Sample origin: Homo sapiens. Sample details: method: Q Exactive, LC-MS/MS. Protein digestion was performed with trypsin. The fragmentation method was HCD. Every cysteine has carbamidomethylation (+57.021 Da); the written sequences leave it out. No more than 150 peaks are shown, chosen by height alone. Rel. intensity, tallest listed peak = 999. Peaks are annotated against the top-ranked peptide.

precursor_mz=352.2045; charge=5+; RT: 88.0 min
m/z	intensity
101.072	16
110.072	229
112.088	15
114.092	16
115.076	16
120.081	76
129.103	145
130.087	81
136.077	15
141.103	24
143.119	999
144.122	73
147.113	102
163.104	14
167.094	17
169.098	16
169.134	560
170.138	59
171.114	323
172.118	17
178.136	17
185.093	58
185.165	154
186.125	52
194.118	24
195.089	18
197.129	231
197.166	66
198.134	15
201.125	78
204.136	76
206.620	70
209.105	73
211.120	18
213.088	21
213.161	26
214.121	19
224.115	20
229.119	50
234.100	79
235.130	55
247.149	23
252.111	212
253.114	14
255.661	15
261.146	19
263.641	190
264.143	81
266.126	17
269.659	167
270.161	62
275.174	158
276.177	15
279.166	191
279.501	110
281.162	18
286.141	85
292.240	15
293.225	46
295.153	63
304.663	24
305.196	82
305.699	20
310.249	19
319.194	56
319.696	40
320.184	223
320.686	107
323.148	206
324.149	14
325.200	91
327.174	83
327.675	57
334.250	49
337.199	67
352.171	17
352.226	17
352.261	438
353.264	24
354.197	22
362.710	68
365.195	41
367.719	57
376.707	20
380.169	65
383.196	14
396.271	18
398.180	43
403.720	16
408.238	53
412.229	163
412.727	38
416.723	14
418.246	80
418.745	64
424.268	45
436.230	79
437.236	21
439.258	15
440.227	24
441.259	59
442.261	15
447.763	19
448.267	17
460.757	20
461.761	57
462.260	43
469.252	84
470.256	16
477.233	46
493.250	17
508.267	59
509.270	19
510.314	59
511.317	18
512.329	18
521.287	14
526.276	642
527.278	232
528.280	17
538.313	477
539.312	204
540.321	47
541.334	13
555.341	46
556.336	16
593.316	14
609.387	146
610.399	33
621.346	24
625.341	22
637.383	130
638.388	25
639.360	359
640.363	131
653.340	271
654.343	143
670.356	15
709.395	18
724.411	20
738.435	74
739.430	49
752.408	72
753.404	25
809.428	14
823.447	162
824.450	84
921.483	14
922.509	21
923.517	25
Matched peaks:
imm. H	110.072
imm. R-NH3	112.088
y1-H2O	129.103
y1-NH3	130.087
int PA-CO	141.103
a2	143.119
a2 isotope	144.122
y1	147.113
int GH-CO	167.094
int PA	169.098
int VP-CO	169.134
int VP-CO isotope	170.138
b2	171.114
b2 isotope	172.118
int DP-CO	185.093
int VI-CO	185.165
y2-H2O	186.125
int GH	195.089
int VP	197.129
int VP isotope	198.134
int LD-CO	201.125
y2	204.136
y4^2+	206.620
int HA	209.105
int DP	213.088
int VI	213.161
int VN	214.121
int LD	229.119
y5^2+	235.130
int GGH	252.111
int GGH isotope	253.114
y6^2+	263.641
y6^2+ isotope	264.143
int GHA	266.126
y3	275.174
y3 isotope	276.177
y9^3+	279.166
y9^3+ isotope	279.501
b3	286.141
y7^2+	320.184
y7^2+ isotope	320.686
int GGHA	323.148
int GGHA isotope	324.149
int PAR	325.200
int IGGH	365.195
b4	383.196
y4	412.229
y9^2+	418.246
y9^2+ isotope	418.745
int PARV	424.268
int DPAR	440.227
int ARVN	441.259
int ARVN isotope	442.261
b9^2+	461.761
b9^2+ isotope	462.260
y5	469.252
y5 isotope	470.256
y6	526.276
y6 isotope	527.278
y6 2nd isotope	528.280
int PARVN	538.313
int PARVN isotope	539.312
int PARVNV	637.383
int PARVNV isotope	638.388
y7	639.360
y7 isotope	640.363
b7	709.395
y8	738.435
b8	823.447
b8 isotope	824.450
b9	922.509
Suggested sequence: GLDPARVNVPVIGGHAGK
Certainty: near certain
Modified residues: none | Formula: C77H129N25O22 | Calculated monoisotopic mass: 1755.9744 Da | Mass error: +6.7 ppm | Matched intensity: 70% | Bonds covered: 14 of 17 | Protein match: Malate dehydrogenase, mitochondrial (MDH2, P40926) | Organism: Homo sapiens | Measured neutral mass: 1755.986 Da